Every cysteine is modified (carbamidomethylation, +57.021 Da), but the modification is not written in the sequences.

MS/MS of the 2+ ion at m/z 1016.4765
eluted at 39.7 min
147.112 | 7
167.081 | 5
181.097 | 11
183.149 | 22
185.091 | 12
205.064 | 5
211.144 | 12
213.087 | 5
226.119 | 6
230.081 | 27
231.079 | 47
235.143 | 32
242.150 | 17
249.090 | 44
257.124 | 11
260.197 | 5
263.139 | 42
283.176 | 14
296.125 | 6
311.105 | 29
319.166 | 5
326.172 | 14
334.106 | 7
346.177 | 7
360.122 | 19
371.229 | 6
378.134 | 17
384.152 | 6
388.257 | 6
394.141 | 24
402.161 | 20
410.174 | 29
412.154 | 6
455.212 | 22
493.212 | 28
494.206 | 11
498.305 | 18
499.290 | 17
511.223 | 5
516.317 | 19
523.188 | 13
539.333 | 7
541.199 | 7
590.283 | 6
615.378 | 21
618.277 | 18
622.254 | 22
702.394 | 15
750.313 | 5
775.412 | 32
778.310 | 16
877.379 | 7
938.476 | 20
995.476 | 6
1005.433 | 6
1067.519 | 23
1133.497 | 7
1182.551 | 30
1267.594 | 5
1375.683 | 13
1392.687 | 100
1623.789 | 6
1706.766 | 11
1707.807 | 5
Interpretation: VYM[Oxidation]TEPIDEYCVQQLK [99%]
Modified residues: oxidation on M3; Chemical formula: C89H138N20O30S2; Monoisotopic mass: 2030.9329 Da; Explained intensity: 76%; Order not shown by the fragments: V1-Y2, P6-I7
Peak annotations: y1 at 147.112, y2 at 260.197, y3 at 388.257, y4 at 516.317, y5 at 615.378, y6 at 775.412, y7 at 938.476, y8 at 1067.519, y9 at 1182.551, y11 at 1392.687, b2 at 263.139, b3 at 410.174, b4 at 511.223, y3-NH3 at 371.229, y4-H2O at 498.305, y4-NH3 at 499.290, b3-CH4SO at 346.177, b4-H2O at 493.212, b5-H2O at 622.254, a2 at 235.143, int PI-CO at 183.149, int PI at 211.144, int M[Oxidation]T-H2O at 231.079, int QL at 242.150, int M[Oxidation]T at 249.090, int QQ at 257.124, int YM[Oxidation] at 311.105, int PID at 326.172, int M[Oxidation]TE-H2O at 360.122, int M[Oxidation]TE at 378.134, int YM[Oxidation]T-H2O at 394.141, int YM[Oxidation]T at 412.154, int EPID at 455.212, int YM[Oxidation]TE at 541.199, int PIDEY at 618.277, int PIDEYC at 778.310

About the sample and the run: The specimen is from Homo sapiens. The experiment used HCD for fragmentation.